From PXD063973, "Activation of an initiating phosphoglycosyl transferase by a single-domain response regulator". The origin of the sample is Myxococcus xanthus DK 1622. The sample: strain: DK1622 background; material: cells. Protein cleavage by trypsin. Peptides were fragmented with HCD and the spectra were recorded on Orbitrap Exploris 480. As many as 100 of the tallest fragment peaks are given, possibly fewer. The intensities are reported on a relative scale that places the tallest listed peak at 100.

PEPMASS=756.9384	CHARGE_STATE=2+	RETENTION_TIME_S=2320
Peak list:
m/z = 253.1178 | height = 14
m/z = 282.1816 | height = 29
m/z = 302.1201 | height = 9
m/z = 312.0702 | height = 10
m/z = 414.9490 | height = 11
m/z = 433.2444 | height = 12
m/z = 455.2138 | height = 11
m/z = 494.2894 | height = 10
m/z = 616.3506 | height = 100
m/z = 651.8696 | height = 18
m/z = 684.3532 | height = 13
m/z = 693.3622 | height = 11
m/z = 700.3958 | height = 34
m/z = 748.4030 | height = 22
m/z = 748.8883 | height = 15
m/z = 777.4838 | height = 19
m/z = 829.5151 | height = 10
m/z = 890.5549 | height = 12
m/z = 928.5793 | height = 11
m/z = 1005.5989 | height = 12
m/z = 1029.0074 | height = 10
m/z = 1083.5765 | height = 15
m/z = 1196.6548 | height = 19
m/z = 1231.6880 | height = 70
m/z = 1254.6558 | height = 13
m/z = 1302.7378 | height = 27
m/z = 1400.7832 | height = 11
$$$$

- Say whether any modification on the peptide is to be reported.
  Nope.

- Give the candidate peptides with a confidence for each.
  LPAPEDLTFVLIGK
Conf.: high, 99%

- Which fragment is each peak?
  777.4838 = y(7); 1005.5989 = y(9); 1231.6880 = y(11); 616.3506 = y(11)++; 1302.7378 = y(12); 651.8696 = y(12)++; 700.3958 = y(13)++; 282.1816 = b(3); 1083.5765 = b(10); 1196.6548 = b(11); 455.2138 = int(PEDL)

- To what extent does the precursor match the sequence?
  Theoretical m/z = 756.9372, thus error = +1.5 ppm.

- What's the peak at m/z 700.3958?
  m/z 700.3958 is identified as y(13)++, representing the last 13 residues (PAPEDLTFVLIGK), charge 2+.

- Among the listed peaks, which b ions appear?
  b3, b10 and b11.